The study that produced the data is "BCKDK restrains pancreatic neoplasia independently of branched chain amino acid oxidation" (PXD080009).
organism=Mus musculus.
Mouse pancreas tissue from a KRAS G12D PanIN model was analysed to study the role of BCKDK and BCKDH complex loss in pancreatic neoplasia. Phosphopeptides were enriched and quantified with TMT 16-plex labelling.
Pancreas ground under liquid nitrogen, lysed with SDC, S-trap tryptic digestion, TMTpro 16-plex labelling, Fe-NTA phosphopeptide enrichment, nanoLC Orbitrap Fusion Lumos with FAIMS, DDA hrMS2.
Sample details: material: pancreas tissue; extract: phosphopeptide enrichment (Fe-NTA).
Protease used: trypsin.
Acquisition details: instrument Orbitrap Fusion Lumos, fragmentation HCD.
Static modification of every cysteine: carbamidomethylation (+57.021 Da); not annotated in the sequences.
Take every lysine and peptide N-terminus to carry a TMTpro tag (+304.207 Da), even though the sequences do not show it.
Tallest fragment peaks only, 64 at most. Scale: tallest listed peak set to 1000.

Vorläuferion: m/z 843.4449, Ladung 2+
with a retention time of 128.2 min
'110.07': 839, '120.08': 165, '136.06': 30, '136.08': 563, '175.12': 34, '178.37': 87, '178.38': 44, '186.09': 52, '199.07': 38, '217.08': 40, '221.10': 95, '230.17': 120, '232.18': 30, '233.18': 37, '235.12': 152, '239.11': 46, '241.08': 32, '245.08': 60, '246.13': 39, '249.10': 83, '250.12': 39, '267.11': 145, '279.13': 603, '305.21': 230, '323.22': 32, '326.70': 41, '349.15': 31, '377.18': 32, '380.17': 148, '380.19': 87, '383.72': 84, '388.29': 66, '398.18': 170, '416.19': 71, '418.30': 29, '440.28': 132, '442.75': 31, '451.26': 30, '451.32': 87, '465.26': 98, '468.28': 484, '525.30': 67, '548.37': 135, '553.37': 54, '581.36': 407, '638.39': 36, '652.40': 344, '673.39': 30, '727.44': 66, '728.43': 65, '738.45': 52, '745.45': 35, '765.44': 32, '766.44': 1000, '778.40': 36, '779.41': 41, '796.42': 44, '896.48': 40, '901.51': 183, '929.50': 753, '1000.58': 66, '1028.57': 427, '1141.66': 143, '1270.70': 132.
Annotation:
110.07 → imm(H)
136.08 → imm(Y)
186.09 → int AN
235.12 → int HP
239.11 → int EH-CO
249.10 → int EH-H2O
267.11 → int EH
279.13 → y2
305.21 → tag ion
349.15 → int ANY
377.18 → int NYV
380.19 → int LEH
398.18 → y3-H2O
416.19 → y3
440.28 → a1
468.28 → b1
553.37 → a2
581.36 → b2
652.40 → b3
738.45 → a4
766.44 → b4
901.51 → a5
929.50 → b5
1000.58 → a6
1028.57 → b6
1141.66 → b7
1270.70 → b8
Best hit: YIANYVLEHPY
Certainty: 0.99
Competing matches: none in contention
PTMs: only the fixed ones; Elemental formula: C75[13C]7H117N15[15N]2O21; Theoretical neutral mass: 1684.8785 Da; Mass error: -2.0 ppm; Matched intensity: 77%; Protein: Carboxypeptidase B (Cpb1, B2RS76); Protein positions: 405-415; Species: Mus musculus; Observed mass: 1684.875 Da